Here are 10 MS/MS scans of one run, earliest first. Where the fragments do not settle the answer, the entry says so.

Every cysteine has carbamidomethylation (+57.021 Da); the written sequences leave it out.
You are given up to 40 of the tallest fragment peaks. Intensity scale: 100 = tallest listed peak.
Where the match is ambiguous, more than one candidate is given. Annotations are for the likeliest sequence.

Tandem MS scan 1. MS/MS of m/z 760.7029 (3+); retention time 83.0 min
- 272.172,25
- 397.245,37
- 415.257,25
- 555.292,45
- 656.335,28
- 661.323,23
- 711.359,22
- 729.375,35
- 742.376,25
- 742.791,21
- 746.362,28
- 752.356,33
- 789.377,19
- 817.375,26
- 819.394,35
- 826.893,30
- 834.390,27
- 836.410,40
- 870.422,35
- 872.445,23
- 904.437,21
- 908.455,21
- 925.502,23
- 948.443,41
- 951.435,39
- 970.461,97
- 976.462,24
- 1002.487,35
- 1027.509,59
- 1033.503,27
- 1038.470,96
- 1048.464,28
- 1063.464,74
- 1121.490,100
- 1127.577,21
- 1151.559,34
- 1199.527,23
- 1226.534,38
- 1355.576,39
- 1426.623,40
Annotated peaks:
711.359: y6+
925.502: y8+
908.455: y8-NH3+
1199.527: b10-H2O+
Peptide call: NSQYHWNSTVHTLTYNVSK via the M+1 peak (60%); something unlisted (40%)

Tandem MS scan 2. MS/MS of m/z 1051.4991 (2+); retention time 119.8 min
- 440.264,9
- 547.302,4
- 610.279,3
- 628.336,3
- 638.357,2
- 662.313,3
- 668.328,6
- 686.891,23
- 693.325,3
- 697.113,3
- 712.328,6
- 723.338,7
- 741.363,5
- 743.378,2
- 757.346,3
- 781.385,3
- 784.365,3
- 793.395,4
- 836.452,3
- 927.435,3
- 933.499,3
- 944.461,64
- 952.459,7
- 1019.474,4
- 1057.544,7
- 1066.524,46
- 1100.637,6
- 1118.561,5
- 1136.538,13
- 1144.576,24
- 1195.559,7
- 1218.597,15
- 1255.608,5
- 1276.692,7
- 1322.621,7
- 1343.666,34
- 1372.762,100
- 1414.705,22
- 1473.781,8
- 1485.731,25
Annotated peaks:
547.302: y4+
662.313: y5+
944.461: y8+
1057.544: y9+
1144.576: y10+
1343.666: y12+
1414.705: y13+
1485.731: y14+
743.378: y14++
757.346: b8+
927.435: y8-NH3+
1255.608: y11-NH3+
Peptide call: EAGEVEAAAQSLPGQDSVWR via the M+2 peak (90%)
Theoretical neutral mass: 2098.9920 Da
Stretches of unproven order: E1-E6, A9-Q10, P13-Q15, S17-R20

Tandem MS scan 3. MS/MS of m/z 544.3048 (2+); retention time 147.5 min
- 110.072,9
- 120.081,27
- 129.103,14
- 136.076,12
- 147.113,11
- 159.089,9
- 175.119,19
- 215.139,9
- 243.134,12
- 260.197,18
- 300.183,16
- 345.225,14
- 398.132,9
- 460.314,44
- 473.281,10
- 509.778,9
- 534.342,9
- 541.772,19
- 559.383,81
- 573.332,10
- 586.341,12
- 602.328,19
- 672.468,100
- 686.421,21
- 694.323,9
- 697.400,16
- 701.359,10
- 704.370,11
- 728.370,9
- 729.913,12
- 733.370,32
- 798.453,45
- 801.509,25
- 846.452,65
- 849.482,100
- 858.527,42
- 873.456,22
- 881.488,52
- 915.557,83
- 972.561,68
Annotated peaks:
147.113: y1+
260.197: y2+
460.314: y4+
559.383: y5+
672.468: y6+
801.509: y7+
858.527: y8+
915.557: y9+
129.103: y1-H2O+
398.132: b5-H2O+
215.139: internal EI-CO
243.134: internal EI
Peptide call: N[Deamidated]GGGEIVSLLK (95%)
Theoretical neutral mass: 1086.5921 Da
Stretches of unproven order: N1-G2, S8-L9

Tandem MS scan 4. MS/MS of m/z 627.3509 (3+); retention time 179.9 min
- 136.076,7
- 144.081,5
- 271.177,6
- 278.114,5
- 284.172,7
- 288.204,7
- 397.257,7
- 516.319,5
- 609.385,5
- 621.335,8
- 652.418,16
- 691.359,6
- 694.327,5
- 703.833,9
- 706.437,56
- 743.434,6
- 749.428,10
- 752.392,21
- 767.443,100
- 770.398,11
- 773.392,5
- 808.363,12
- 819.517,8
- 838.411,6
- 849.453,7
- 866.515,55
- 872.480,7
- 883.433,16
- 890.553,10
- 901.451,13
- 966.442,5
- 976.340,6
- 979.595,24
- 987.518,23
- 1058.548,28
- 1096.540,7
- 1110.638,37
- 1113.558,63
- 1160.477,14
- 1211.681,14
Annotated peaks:
284.172: y2+
397.257: y3+
652.418: y6+
767.443: y7+
866.515: y8+
979.595: y9+
1110.638: y10+
1211.681: y11+
770.398: b8+
901.451: b9+
752.392: b8-H2O+
883.433: b9-H2O+
621.335: parent-H2O+++
Peptide call: AGGLLEQTMLVN[Deamidated]GVVLHK (90%)
Theoretical neutral mass: 1879.0237 Da
Taxon: Toxoplasma gondii
Stretches of unproven order: A1-Q7, G13-V15, H17-K18

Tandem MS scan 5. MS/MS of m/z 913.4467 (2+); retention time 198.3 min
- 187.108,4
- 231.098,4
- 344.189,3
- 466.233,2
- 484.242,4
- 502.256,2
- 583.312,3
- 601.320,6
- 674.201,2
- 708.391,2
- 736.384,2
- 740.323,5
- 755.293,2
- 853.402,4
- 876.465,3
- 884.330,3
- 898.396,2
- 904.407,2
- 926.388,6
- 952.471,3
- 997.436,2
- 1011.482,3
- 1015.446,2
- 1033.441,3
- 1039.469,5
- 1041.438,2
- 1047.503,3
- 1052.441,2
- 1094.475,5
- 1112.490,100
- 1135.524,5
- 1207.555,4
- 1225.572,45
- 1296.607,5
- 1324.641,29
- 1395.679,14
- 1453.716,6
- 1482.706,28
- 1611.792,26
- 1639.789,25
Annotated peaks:
187.108: y2+
1112.490: y10+
1225.572: y11+
1324.641: y12+
1395.679: y13+
1482.706: y14+
231.098: b2+
502.256: b5+
601.320: b6+
1453.716: b13+
1639.789: b15+
1094.475: y10-H2O+
1207.555: y11-H2O+
484.242: b5-H2O+
583.312: b6-H2O+
1611.792: a15+
740.323: internal PLYQTD[Cation:Na]
Peptide call: TELSAVLPLYQTDGEPA and a sodium ion in place of a proton (+21.982 Da), position not fixed by the fragments (90%)

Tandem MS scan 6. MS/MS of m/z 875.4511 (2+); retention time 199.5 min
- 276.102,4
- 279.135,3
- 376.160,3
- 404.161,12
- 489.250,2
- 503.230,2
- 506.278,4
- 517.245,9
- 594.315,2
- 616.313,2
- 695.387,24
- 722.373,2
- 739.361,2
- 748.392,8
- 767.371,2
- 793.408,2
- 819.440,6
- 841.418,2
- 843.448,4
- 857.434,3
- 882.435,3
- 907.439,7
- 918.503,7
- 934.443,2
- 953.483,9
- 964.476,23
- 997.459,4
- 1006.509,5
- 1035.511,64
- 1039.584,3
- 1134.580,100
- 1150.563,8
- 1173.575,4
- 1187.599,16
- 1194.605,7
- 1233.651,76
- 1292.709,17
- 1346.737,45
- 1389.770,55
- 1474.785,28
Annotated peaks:
506.278: y3+
964.476: y7+
1035.511: y8+
1134.580: y9+
1233.651: y10+
1346.737: y11+
1474.785: y12+
276.102: b2+
404.161: b3+
517.245: b4+
616.313: b5+
489.250: y3-NH3+
843.448: parent-CH4SO++
Peptide call: M[Oxidation]QQLVVASELELW[Dioxidation]R (85%); something unlisted (15%)
Theoretical neutral mass: 1748.8767 Da
Taxon: Toxoplasma gondii
Stretches of unproven order: M1-Q2, S8-E11, L12-R14

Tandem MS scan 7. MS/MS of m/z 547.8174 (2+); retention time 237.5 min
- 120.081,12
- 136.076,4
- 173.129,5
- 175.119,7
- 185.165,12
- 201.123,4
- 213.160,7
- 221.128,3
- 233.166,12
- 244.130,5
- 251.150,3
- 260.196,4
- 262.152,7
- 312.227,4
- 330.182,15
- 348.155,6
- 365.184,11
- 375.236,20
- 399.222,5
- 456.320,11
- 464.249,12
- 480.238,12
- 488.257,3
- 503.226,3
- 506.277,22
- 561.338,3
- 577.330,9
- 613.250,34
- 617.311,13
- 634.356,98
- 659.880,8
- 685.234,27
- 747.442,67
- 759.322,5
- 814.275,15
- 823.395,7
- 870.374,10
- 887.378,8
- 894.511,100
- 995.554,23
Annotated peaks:
365.184: y2+
464.249: y3+
577.330: y4+
634.356: y5+
747.442: y6+
894.511: y7+
995.554: y8+
201.123: b2+
348.155: y2-NH3+
330.182: b3-H2O+
173.129: a2+
185.165: internal LV-CO
213.160: internal LV
120.081: imm(F)
Peptide call: VTFLGLVW[Dioxidation]K (90%)
Theoretical neutral mass: 1093.6172 Da
Stretches of unproven order: W8-K9

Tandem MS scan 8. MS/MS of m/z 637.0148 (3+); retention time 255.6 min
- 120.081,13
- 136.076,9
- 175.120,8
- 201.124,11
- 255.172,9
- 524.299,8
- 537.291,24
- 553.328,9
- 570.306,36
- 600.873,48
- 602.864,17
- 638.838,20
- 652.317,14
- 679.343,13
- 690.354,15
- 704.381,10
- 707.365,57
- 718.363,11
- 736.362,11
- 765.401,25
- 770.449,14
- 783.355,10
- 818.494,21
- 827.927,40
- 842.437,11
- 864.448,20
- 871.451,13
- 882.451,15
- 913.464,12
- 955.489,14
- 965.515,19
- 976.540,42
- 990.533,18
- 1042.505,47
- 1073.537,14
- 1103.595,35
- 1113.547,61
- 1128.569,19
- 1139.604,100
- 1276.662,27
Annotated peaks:
175.120: y1+
570.306: y4+
707.365: y5+
976.540: y8+
1139.604: y9+
1276.662: y10+
638.838: y10++
255.172: b2+
1103.595: b10+
120.081: imm(F)
136.076: imm(Y)
Peptide call: [Formyl]-LLAGLHHYGLVHTFFR (85%); something unlisted (15%)
Theoretical neutral mass: 1908.0159 Da
Stretches of unproven order: L1-L2, A3-H6, G9-L10, T13-F15

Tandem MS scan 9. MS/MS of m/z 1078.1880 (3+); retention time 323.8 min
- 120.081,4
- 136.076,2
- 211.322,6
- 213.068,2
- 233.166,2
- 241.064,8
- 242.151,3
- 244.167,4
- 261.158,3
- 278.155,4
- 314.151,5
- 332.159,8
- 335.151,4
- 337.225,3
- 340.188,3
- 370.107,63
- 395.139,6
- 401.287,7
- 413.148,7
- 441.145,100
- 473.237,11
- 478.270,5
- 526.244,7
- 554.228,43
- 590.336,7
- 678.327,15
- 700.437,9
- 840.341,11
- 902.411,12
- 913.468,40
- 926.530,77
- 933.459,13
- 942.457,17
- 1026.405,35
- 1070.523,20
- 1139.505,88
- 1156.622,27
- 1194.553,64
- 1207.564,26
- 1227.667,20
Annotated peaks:
401.287: y3+
700.437: y6+
926.530: y8+
1156.622: y10+
1227.667: y11+
840.341: b7+
1026.405: b8+
1139.505: b9+
340.188: internal PLE
120.081: imm(F)
136.076: imm(Y)
Peptide call: DIEESEHWIPLETFYDAETPEALDIIR via the M+1 peak (90%)
Theoretical neutral mass: 3230.5296 Da
Stretches of unproven order: D1-H7, P10-D16, E18-T19, P20-E21, A22-D24, I25-R27

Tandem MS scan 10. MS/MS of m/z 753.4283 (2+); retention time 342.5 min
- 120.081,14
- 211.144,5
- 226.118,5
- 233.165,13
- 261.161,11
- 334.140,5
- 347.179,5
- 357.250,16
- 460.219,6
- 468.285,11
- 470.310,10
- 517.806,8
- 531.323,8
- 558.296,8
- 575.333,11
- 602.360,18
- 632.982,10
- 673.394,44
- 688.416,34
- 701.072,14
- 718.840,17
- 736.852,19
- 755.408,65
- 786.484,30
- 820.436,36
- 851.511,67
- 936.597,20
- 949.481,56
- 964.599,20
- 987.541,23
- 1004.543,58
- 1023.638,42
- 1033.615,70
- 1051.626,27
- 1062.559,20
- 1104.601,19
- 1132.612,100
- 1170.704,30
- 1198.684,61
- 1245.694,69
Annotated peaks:
531.323: y5+
602.360: y6+
673.394: y7+
786.484: y8+
1004.543: y9+
1132.612: y10+
1245.694: y11+
261.161: b2+
1062.559: b9+
987.541: y9-NH3+
558.296: y10-NH3++
233.165: a2+
460.219: internal LQW[Dioxidation]
120.081: imm(F)
Peptide call: FLLQW[Dioxidation]LAASLVGR (90%)
Theoretical neutral mass: 1504.8402 Da
Taxon: Toxoplasma gondii
Stretches of unproven order: F1-L2, L10-R13

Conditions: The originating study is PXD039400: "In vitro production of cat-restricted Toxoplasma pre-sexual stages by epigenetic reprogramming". Species in the dataset: Homo sapiens and Toxoplasma gondii RH. Sample details: strain: RH AP2XII-1 mAID / AP2XI-2 mAID; material: infected human foreskin fibroblast cells; genotype: AP2XII-1 and AP2XI-2 conditional double knockdown (auxin-inducible degron); treatment: indole-3-acetic acid (AP2 depletion); time: 48 h; medium: DMEM with 10% fetal bovine serum. Cleavage enzyme: trypsin. Run on Q Exactive HF.